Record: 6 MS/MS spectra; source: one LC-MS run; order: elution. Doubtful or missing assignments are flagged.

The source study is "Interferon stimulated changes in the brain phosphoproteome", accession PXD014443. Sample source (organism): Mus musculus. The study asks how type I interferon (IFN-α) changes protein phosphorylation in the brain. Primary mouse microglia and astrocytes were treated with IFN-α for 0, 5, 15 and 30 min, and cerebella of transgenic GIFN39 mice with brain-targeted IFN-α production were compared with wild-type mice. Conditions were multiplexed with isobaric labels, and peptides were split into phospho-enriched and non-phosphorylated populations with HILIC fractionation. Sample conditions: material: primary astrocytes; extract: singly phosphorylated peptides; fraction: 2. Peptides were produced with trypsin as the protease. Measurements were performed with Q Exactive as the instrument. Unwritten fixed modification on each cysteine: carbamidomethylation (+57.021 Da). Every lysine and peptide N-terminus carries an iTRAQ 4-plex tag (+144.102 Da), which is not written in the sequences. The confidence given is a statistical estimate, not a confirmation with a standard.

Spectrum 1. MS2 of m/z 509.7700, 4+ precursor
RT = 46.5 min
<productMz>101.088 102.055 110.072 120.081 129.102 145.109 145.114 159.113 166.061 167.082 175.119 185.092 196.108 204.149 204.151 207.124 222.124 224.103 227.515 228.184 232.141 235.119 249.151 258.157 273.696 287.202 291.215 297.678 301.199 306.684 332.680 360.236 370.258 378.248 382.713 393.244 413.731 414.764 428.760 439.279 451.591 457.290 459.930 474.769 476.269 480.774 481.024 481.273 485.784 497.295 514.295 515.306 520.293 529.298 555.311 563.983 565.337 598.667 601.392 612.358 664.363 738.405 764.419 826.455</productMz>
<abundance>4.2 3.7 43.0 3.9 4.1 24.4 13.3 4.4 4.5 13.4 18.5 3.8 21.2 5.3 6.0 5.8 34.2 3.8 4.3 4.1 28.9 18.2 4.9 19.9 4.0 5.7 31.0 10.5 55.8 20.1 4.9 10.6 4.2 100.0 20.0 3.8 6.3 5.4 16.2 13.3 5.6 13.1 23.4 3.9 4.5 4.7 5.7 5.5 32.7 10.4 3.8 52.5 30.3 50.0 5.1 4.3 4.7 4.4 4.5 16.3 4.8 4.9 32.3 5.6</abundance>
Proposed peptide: SPKPSANSVTS(ph)PHSK
Confidence: medium, 70%
Not ruled out: SPKPSANS(ph)VTSPHSK (very low, 15%); SPKPSANSVT(ph)SPHSK (very low, 10%)
The doubt is over which residue is modified.
From protein: Voltage-dependent L-type calcium channel subunit beta-2 (Cacnb2, Q8CC27)
Fragment assignments (first sequence): immonium H (110.072); intact tag (145.109); PS-H2O internal (167.082); PS internal (185.092); a1 (204.149); PH-CO internal (207.124); b1 (232.141); PH internal (235.119); y3-H2O++ (249.151); y3++ (258.157); y1 (291.215); y4-H2O++ (297.678); b3++ (301.199); y4++ (306.684); y2-H2O (360.236); PK internal (370.258); y2 (378.248); b5++ (393.244); b6++ (428.760); KPS-H2O internal (439.279); KPS internal (457.290); b7++ (485.784); y3-H2O (497.295); y3 (515.306); b8-H2O++ (520.293); b8++ (529.298); b3 (601.392); y4 (612.358)

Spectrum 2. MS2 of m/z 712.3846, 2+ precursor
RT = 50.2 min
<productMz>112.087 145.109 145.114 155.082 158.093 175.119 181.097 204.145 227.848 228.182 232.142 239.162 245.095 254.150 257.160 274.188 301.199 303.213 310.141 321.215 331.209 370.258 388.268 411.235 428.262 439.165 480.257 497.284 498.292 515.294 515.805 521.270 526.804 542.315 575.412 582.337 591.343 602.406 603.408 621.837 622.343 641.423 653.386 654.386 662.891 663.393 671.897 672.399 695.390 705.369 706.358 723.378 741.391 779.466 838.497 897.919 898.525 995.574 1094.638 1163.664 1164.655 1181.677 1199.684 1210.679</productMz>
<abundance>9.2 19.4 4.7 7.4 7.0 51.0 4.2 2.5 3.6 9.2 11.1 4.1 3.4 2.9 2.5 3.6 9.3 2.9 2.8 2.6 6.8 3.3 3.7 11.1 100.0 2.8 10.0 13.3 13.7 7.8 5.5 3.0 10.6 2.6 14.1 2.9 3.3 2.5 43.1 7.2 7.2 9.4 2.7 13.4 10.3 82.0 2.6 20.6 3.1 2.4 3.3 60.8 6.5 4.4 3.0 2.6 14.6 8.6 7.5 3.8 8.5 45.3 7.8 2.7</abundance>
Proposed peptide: SVKPES(ph)PGVR
Confidence: high, 99%
PTMs: phosphorylation on S6; Mass error: +5.0 ppm; Bonds covered: 6 of 9; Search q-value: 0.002; From protein: Mitogen-activated protein kinase kinase kinase 1 (Map3k1, P53349)
Fragment assignments: immonium R-NH3 (112.087); intact tag (145.109); PG internal (155.082); y1-NH3 (158.093); y1 (175.119); a1 (204.145); b1 (232.142); PGV internal (254.150); y2-NH3 (257.160); y2 (274.188); a2 (303.213); b2 (331.209); KP internal (370.258); y4-NH3 (411.235); y4 (428.262); y5-H3PO4 (497.284); b7-H3PO4++ (498.292); b8-H3PO4++ (526.804); a3 (575.412); b3 (603.408); p-H3PO4++ (663.393); y7-H3PO4 (723.378); b6-H3PO4 (898.525); b7-H3PO4 (995.574); y9-H3PO4 (1094.638)

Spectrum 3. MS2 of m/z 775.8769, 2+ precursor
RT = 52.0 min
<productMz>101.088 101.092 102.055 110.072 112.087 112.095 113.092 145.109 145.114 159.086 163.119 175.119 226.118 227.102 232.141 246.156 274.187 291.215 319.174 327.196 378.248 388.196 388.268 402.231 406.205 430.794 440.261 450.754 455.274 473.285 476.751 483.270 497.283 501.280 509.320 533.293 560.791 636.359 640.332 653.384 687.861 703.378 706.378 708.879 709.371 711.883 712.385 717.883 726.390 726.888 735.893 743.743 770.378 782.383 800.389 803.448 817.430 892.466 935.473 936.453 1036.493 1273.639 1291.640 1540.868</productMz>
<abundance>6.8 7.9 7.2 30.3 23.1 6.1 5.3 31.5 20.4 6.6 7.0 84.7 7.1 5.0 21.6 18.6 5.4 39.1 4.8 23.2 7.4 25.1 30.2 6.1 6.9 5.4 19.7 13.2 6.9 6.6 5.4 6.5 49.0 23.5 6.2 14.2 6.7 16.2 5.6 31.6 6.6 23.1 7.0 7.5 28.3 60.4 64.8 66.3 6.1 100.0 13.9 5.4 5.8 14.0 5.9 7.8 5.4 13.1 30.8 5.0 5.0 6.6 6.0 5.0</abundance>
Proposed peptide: SSS(ph)LPSDRGPPAR
Confidence: fairly high, 95%
PTMs: phosphorylation on S3; Mass error: +1.3 ppm; Bonds covered: 9 of 12; From protein: DENN domain-containing protein 4C (Dennd4c, A6H8H2)
Fragment assignments: immonium R-NH3 (112.087); immonium R-NH3 iso1 (113.092); intact tag (145.109); y1 (175.119); b1 (232.141); y2 (246.156); b2 (319.174); y6++ (327.196); b3-H3PO4 (388.196); y4 (440.261); y9++ (476.751); y5 (497.283); b4-H3PO4 (501.280); y10++ (533.293); y6-NH3 (636.359); y6 (653.384); p-H3PO4++ (726.888); b7-H3PO4 (800.389); y9-NH3 (935.473)

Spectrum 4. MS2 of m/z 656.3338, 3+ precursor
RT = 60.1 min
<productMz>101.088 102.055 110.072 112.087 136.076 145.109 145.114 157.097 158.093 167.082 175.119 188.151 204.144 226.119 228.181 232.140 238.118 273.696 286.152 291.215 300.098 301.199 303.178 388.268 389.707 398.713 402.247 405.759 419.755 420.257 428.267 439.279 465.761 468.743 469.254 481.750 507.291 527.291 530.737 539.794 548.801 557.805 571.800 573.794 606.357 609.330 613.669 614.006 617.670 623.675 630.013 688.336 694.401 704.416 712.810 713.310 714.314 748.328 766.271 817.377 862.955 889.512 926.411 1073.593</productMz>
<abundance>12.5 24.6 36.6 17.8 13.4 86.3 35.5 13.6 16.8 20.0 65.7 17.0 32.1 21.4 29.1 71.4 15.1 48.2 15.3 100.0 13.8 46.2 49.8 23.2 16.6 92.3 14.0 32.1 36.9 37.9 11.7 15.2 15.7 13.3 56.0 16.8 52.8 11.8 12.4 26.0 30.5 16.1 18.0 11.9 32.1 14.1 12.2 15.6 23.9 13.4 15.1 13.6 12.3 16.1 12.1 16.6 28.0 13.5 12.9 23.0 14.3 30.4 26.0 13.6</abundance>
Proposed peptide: AGGGRPSS(ph)PSPSVVSEK
Confidence: medium, 75%
Not ruled out: AGGGRPS(ph)SPSPSVVSEK (very low, 15%)
The doubt is over which residue is modified.
From protein: Calcium-dependent secretion activator 1 (Cadps, Q80TJ1)
Fragment assignments (first sequence): immonium E (102.055); immonium R-NH3 (112.087); intact tag (145.109); a1 (188.151); y1 (291.215); b8-H3PO4++ (398.713); y2-H2O (402.247); y2 (420.257); y3 (507.291); b10-H2O++ (530.737); y4 (606.357); p-H3PO4+++ (623.675); y7 (889.512); y9 (1073.593)

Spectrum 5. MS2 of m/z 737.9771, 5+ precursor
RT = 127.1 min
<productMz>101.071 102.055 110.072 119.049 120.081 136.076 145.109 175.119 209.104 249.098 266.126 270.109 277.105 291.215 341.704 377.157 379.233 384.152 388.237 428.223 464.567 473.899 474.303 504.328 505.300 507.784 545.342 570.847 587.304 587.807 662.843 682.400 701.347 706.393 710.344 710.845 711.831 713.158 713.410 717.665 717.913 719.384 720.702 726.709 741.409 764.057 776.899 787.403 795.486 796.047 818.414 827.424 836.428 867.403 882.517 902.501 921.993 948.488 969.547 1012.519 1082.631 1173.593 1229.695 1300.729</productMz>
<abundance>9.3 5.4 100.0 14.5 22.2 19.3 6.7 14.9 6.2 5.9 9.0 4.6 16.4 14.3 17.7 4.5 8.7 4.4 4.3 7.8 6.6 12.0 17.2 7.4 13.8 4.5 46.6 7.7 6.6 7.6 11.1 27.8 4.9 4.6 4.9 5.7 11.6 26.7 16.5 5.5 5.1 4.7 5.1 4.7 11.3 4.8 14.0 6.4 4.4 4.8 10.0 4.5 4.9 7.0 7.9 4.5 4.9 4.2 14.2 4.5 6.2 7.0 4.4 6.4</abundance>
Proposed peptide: KRS(ph)DSSTYELDTIQQHQAFLSSLHASVLR
Confidence: medium, 65%
Not ruled out: KRSDS(ph)STYELDTIQQHQAFLSSLHASVLR (very low, 15%); KRSDSS(ph)TYELDTIQQHQAFLSSLHASVLR (very low, 10%); KRSDSST(ph)YELDTIQQHQAFLSSLHASVLR (very low, 5%)
The doubt is over which residue is modified.
From protein: Membrane-associated phosphatidylinositol transfer protein 2 (Pitpnm2, Q6ZPQ6)
Fragment assignments (first sequence): immonium Q (101.071); immonium E (102.055); immonium H (110.072); immonium F (120.081); immonium Y (136.076); intact tag (145.109); y1 (175.119); HA internal (209.104); QH internal (266.126); y6++ (341.704); b4-H3PO4++ (379.233); b4++ (428.223); y4 (474.303); y5 (545.342); b9-H3PO4++ (662.843); y6 (682.400); y13-NH3++ (706.393); b9++ (711.831); b10-H3PO4++ (719.384); b11-H3PO4++ (776.899); y7 (795.486); b17+++ (796.047); b12-H3PO4++ (827.424); b12-H2O++ (867.403); y8 (882.517); y9 (969.547); y10 (1082.631); y11 (1229.695); y12 (1300.729)

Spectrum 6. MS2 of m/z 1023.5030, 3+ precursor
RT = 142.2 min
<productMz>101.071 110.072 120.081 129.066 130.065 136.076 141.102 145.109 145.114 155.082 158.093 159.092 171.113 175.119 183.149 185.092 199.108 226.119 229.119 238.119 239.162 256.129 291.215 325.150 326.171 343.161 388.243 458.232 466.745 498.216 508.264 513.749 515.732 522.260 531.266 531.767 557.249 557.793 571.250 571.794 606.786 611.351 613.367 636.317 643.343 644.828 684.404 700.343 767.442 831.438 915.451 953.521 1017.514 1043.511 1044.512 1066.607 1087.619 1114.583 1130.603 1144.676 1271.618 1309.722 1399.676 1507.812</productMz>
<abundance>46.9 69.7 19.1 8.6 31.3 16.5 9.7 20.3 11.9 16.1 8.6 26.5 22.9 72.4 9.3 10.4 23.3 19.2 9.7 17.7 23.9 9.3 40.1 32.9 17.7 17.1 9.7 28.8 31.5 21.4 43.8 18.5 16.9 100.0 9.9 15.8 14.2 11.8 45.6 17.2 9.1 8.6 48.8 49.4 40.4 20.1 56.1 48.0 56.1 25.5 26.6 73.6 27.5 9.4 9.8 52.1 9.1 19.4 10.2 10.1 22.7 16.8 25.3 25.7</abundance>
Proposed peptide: SRWSGS(ph)QQVEQPTGSVLWM(ox)APEVIR
Confidence: low, 50%
Not ruled out: SRWS(ph)GSQQVEQPTGSVLWM(ox)APEVIR (low, 45%)
The doubt is over which residue is modified.
From protein: RAF proto-oncogene serine/threonine-protein kinase (Raf1, Q99N57)
Fragment assignments (first sequence): immonium Q (101.071); intact tag (145.109); y1-NH3 (158.093); immonium W (159.092); PT-CO internal (171.113); y1 (175.119); PT internal (199.108); QP internal (226.119); VE internal (229.119); PTG-H2O internal (238.119); PTG internal (256.129); PEV internal (326.171); PTGS internal (343.161); b2 (388.243); b7-H3PO4++ (458.232); b7-H2O++ (498.216); b8-H3PO4++ (522.260); b8++ (571.250); b9-H3PO4++ (571.794); y5 (613.367); b10-H3PO4++ (636.317); b4-H2O (643.343); y6 (684.404); b11-H3PO4++ (700.343); y7-CH4SO (767.442); y7 (831.438); b7-H3PO4 (915.451); y8-CH4SO (953.521); y8 (1017.514); b8-H3PO4 (1043.511); b8-H3PO4 iso1 (1044.512); y9-CH4SO (1066.607); y9 (1130.603); b10-H3PO4 (1271.618); y12-CH4SO (1309.722); b11-H3PO4 (1399.676)